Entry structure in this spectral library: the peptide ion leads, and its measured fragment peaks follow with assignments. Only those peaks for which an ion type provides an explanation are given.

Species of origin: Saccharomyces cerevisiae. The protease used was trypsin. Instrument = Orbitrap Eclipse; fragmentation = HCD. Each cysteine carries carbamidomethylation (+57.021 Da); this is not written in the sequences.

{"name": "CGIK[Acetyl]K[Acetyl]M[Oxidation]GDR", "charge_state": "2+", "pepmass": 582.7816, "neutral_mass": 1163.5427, "ions": [[126.091, 999, "immonium K(ac)-17"], [143.118, 101, "immonium K(ac)"], [175.119, 605, "y1"], [190.065, 103, "a2"], [218.060, 395, "b2"], [290.147, 123, "y2"], [303.150, 127, "a3"], [331.144, 282, "b3"], [347.169, 191, "y3"], [417.711, 113, "y6^2+"], [430.205, 177, "y4-64"], [494.204, 271, "y4"], [501.252, 101, "b4"], [574.272, 161, "parent-17^2+"], [600.311, 351, "y5-64"], [664.311, 464, "y5"], [770.416, 609, "y6-64"], [834.412, 503, "y6"], [940.519, 107, "y8-64"], [947.498, 148, "y7"]]}
Posterior probability: 0.90

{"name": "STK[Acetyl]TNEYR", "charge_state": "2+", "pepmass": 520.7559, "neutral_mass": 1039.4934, "ions": [[126.092, 599, "immonium K(ac)-17"], [136.076, 54, "immonium Y"], [143.118, 49, "immonium K(ac)"], [158.093, 29, "y1-17"], [161.093, 157, "a2"], [171.077, 44, "b2-18"], [175.120, 134, "y1"], [189.088, 106, "b2"], [244.094, 14, "int. NE"], [244.167, 40, "int. TK[Acetyl]-28"], [254.151, 22, "int. TK[Acetyl]-18"], [272.162, 93, "int. TK[Acetyl]"], [279.135, 22, "b5-17^2+"], [321.157, 47, "y2-17"], [338.184, 286, "y2"], [341.183, 176, "b3-18"], [345.142, 26, "int. TNE"], [359.194, 42, "b3"], [417.711, 56, "y6-18^2+"], [426.716, 105, "y6^2+"], [442.231, 15, "b4-18"], [449.216, 14, "y3-18"], [467.226, 78, "y3"], [477.240, 34, "y7^2+"], [511.751, 42, "parent-18^2+"], [515.247, 24, "int. K[Acetyl]TNE"], [564.244, 38, "y4-17"], [581.270, 361, "y4"], [664.307, 47, "y5-18"], [665.294, 45, "y5-17"], [682.318, 999, "y5"], [834.411, 59, "y6-18"], [835.403, 45, "y6-17"], [852.423, 621, "y6"], [953.471, 20, "y7"]]}
Posterior probability: 0.99